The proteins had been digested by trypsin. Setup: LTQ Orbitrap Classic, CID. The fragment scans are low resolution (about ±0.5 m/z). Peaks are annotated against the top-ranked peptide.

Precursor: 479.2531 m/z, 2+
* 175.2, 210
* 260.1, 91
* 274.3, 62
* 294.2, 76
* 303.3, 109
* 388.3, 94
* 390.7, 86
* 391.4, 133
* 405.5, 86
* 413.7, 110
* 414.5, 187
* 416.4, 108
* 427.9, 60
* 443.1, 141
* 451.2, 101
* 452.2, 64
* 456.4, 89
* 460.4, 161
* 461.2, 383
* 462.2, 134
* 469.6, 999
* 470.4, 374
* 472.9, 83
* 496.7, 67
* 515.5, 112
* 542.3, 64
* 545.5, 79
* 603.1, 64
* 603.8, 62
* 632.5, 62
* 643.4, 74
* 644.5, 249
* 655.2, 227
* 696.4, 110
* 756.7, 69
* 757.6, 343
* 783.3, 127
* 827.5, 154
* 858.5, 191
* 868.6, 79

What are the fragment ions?
y1 (175.2), y2 (303.3), y3 (416.4), y4 (545.5), y5 (632.5), b5 (542.3), b6 (655.2), b7 (783.3)

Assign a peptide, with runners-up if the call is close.
#1 (-17.03)-QLTSELQR | highly likely

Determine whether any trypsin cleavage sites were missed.
There are none.

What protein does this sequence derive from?
Membrane protein (BatF92_02180, A0A0P0F000), residues 52 to 59.

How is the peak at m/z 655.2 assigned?
For m/z 655.2, the assignment is b6: the first 6 residues (QLTSEL), charge 1+.